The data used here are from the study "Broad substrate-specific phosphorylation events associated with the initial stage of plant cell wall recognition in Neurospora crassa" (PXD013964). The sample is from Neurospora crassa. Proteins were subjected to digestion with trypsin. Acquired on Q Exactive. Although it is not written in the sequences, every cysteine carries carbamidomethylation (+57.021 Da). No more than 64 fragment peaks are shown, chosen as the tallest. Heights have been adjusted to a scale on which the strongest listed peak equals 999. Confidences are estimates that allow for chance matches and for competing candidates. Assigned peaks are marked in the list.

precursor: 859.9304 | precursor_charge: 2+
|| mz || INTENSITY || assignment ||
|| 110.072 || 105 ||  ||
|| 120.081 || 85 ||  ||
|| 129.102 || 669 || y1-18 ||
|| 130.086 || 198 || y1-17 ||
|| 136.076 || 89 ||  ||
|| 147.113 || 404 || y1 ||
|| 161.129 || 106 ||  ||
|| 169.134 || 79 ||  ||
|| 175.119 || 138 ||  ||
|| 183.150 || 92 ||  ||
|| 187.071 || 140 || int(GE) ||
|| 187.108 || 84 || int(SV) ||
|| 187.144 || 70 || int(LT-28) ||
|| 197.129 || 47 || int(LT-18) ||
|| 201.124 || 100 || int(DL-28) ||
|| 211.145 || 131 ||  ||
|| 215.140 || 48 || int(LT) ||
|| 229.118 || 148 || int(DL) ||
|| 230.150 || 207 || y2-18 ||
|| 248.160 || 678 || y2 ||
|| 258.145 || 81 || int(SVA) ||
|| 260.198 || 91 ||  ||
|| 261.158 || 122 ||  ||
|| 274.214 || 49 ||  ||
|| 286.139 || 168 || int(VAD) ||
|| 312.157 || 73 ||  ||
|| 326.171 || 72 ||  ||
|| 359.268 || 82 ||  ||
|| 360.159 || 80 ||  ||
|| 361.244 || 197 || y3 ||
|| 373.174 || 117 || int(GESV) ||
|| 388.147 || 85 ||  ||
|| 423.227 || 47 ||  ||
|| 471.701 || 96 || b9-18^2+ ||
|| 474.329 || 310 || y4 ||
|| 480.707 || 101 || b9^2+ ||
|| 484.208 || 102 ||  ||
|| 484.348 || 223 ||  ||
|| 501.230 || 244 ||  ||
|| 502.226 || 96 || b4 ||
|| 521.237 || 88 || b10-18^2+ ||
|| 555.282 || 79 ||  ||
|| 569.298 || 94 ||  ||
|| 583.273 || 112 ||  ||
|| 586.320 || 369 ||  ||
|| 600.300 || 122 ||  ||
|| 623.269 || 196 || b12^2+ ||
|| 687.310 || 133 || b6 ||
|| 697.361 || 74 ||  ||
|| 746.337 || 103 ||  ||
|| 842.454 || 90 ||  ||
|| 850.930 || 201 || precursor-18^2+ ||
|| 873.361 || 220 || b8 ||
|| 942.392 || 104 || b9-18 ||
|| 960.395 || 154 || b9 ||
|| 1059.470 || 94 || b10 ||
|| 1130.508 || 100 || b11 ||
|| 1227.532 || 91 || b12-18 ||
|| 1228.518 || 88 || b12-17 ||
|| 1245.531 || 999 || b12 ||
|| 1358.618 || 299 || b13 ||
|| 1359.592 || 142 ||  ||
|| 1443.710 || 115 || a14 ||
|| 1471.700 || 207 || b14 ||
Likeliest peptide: ERESGQGESVADLLTK
Est. probability: 99%
Chemical formula: C70H119N21O29 | Calculated monoisotopic mass: 1717.8483 Da | Explained intensity: 68% | Backbone bonds with an ion: 10 of 15 | Observed mass: 1717.846 Da | Order taken from the database: E1-S4, G5-Q6, G7-E8